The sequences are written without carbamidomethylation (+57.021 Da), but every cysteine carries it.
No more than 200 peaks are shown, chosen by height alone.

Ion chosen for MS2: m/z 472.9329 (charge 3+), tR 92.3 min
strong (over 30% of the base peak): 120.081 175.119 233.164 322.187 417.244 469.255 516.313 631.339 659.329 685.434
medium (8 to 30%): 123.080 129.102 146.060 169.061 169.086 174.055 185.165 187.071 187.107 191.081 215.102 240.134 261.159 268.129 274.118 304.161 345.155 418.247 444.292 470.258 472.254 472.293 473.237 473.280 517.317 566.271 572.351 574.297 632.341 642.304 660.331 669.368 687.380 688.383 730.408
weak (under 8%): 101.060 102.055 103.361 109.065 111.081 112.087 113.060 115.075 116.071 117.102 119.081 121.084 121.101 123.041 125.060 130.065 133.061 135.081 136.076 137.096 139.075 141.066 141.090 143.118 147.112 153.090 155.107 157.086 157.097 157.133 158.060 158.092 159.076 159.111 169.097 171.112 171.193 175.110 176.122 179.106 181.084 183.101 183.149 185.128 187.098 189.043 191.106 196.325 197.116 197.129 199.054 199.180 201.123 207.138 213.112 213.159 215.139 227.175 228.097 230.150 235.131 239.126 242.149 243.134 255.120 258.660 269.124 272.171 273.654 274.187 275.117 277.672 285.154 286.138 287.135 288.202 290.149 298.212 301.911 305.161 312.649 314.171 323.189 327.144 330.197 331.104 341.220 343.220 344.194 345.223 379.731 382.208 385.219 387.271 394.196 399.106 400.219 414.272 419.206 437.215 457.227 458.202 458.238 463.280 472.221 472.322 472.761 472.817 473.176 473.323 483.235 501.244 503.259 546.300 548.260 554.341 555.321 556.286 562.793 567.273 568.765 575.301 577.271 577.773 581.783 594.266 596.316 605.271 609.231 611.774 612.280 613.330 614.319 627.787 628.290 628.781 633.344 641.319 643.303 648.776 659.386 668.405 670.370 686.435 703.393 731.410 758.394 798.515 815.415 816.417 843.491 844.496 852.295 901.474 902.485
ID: TKSWALVDVLER (high, 99%)
PTMs: none
Molecular formula: C64H105N17O19
Monoisotopic mass: 1415.7773 Da
Bond coverage: 9 of 11
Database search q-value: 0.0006
Neutral mass: 1415.777 Da
Order not shown by the fragments: T1-K2, S3-W4
What each peak is: 102.055 [imm. E]; 112.087 [imm. R-NH3]; 158.092 [y1-NH3]; 175.119 [y1]; 176.122 [y1+i]; 230.150 [b2]; 258.660 [y4^2]; 287.135 [y2-NH3]; 304.161 [y2]; 314.171 [int(VDV)]; 327.144 [int(SWA-H2O)]; 344.194 [b6^2]; 345.155 [int(SWA)]; 385.219 [b7-NH3^2]; 400.219 [y3-NH3]; 417.244 [y3]; 418.247 [y3+i]; 457.227 [int(DVLE)]; 458.238 [int(SWAL)]; 503.259 [b4]; 516.313 [y4]; 517.317 [y4+i]; 546.300 [a5]; 556.286 [b5-H2O]; 574.297 [b5]; 575.301 [b5+i]; 613.330 [y5-H2O]; 614.319 [y5-NH3]; 631.339 [y5]; 632.341 [y5+i]; 633.344 [y5+2i]; 659.386 [a6]; 669.368 [b6-H2O]; 670.370 [b6-H2O+i]; 687.380 [b6]; 688.383 [b6+i]; 730.408 [y6]; 731.410 [y6+i]; 843.491 [y7]; 844.496 [y7+i]; 901.474 [b8]; 902.485 [b8+i]

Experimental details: Protein digestion was performed with trypsin. Measurements were performed with Q Exactive HF as the instrument.